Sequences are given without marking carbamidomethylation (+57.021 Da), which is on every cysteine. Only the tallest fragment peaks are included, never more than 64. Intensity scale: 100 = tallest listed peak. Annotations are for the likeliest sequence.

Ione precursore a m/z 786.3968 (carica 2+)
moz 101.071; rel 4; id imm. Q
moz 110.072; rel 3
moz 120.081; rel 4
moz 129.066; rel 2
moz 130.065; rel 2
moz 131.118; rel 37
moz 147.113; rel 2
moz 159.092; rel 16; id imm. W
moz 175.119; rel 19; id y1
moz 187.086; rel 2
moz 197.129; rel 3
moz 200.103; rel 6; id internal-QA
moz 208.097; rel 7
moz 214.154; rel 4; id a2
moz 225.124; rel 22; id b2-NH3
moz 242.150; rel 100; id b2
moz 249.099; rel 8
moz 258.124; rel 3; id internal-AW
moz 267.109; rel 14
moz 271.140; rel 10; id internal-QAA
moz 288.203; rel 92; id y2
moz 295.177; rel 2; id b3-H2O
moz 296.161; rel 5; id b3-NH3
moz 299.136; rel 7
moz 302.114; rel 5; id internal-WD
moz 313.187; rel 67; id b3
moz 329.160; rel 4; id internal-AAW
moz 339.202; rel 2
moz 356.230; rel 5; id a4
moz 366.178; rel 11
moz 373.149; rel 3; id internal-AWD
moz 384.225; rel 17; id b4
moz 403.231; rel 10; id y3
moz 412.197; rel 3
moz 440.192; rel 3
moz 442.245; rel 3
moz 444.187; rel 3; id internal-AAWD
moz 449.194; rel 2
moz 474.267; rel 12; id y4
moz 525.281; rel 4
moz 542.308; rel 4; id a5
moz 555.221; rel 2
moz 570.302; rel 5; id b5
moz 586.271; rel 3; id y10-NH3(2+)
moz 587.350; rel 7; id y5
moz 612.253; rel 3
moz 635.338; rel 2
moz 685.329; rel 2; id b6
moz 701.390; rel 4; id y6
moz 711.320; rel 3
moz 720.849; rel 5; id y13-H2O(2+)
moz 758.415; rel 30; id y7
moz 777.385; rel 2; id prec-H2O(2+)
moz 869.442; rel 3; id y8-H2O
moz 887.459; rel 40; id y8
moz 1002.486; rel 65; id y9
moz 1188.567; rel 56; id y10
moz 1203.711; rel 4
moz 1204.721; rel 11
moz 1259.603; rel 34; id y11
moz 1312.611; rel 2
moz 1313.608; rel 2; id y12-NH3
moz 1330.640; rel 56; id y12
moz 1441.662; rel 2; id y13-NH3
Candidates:
1. LQAAWDEGNLADIR, 0.99
Mods: none
Molecular formula: C68H106N20O23
Theoretical neutral mass: 1570.7740 Da
Cleavages seen: 12 of 13
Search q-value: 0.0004
Precursor neutral mass: 1570.779 Da
Residues the ladder does not order: L1-Q2

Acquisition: Species in the dataset: Homo sapiens and Burkholderia thailandensis. Recorded for this sample: extract: total lysate (input); fraction: gel band 10. Protein cleavage by trypsin. Acquired on Q Exactive.